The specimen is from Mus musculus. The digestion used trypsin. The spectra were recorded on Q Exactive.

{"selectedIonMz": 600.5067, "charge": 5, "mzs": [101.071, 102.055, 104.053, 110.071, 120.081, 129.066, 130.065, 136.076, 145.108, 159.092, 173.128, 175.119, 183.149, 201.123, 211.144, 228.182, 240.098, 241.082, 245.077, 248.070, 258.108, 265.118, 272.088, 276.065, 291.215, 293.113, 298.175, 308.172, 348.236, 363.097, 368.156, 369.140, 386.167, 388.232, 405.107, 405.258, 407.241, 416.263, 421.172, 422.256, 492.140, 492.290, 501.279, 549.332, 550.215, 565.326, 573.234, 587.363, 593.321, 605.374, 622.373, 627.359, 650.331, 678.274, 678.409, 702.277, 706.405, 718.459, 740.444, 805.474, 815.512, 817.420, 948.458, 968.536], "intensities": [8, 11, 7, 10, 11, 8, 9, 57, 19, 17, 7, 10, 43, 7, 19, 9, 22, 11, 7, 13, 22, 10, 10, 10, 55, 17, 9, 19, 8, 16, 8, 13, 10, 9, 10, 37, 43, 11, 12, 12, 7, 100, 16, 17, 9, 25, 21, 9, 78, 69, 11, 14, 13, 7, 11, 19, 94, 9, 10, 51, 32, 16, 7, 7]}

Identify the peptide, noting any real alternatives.
(+144.10)-YVWLVYEQEQPLSC(+57.02)DEPILSNK(+144.10) (prob. 0.99)

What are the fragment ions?
291.215 = y1, 405.258 = y2, 492.290 = y3, 605.374 = y4, 718.459 = y5, 815.512 = y6, 308.172 = b1, 407.241 = b2, 593.321 = b3, 706.405 = b4, 805.474 = b5, 968.536 = b6, 388.232 = y2-NH3, 587.363 = y4-H2O, 565.326 = a3, 678.409 = a4, 173.128 = int LS-CO, 183.149 = int PL-CO, 201.123 = int LS, 211.144 = int PL, 240.098 = int EQ-H2O, 245.077 = int DE, 248.070 = int SC(+57.02), 258.108 = int EQ, 265.118 = int YE-CO, 276.065 = int C(+57.02)D, 293.113 = int YE, 298.175 = int PLS, 363.097 = int SC(+57.02)D, 368.156 = int QEQ-H2O, 386.167 = int QEQ, 405.107 = int C(+57.02)DE, 421.172 = int YEQ, 492.140 = int SC(+57.02)DE, 550.215 = int YEQE, 573.234 = int PLSC(+57.02)D, 702.277 = int PLSC(+57.02)DE, 101.071 = immonium Q, 102.055 = immonium E, 136.076 = immonium Y, 159.092 = immonium W, 145.108 = cleaved tag